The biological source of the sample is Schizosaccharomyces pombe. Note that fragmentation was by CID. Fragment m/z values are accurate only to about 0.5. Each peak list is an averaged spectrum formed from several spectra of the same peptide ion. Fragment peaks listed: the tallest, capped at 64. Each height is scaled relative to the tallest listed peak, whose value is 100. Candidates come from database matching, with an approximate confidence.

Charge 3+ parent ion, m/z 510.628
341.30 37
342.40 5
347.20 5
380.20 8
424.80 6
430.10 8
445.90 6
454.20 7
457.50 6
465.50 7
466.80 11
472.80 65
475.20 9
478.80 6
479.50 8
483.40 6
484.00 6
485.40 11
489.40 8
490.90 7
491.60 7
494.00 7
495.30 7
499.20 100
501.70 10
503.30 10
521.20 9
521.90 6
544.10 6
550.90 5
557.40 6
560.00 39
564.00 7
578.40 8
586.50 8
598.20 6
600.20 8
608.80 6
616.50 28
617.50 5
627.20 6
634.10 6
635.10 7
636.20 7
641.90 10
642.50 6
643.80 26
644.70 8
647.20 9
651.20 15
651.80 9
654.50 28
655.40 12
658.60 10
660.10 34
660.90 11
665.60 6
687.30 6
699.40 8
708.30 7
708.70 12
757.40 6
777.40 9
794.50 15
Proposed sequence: NPSILDHVSLIPPK
Match confidence: 0.99
Close rivals: none in contention
Modifications: none
Backbone bonds with an ion: 9 of 13
Source protein: Putative ATP-dependent RNA helicase ucp12 (ucp12, O94536)
Position in protein: 110-123
Protein's organism: Schizosaccharomyces pombe
Order not fixed by the main ion series: D6-H7, S9-I11, P13-K14
Fragment matches: 341.30 -> y3, 654.50 -> y6, 503.30 -> y9^2+, 560.00 -> y10^2+, 616.50 -> y11^2+, 660.10 -> y12^2+, 708.70 -> y13^2+, 472.80 -> y13^3+, 777.40 -> b7, 643.80 -> b12^2+, 655.40 -> y6 13C